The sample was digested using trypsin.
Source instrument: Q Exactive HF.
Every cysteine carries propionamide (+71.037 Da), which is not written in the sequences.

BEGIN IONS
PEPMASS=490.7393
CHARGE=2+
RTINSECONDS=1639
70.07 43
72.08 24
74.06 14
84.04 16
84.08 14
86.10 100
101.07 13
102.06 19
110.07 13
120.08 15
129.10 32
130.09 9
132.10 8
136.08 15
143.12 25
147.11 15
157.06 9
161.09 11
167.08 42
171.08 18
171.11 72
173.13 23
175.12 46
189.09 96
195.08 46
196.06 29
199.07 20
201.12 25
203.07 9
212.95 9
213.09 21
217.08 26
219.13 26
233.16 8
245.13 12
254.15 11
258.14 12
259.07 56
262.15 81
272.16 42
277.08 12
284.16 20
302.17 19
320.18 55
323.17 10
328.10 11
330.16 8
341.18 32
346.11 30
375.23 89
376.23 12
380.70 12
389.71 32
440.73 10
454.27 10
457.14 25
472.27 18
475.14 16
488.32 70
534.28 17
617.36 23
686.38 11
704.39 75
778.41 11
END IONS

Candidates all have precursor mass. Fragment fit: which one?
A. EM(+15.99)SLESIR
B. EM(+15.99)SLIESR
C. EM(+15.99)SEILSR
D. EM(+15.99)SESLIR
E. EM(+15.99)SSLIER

EM(+15.99)SEILSR, choice C.

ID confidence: high, 99%
Peaks accounted for:
  86.10 L/I immonium
  375.23 y3
  262.15 y2
  704.39 y6
  488.32 y4
  259.07 b2-18
  175.12 y1
  346.11 b3-18
  617.36 y5
  213.09 b2-64
  102.06 a1
  475.14 b4-18
  84.04 E-18 immonium
  277.08 b2
  245.13 y2-17
  686.38 y6-18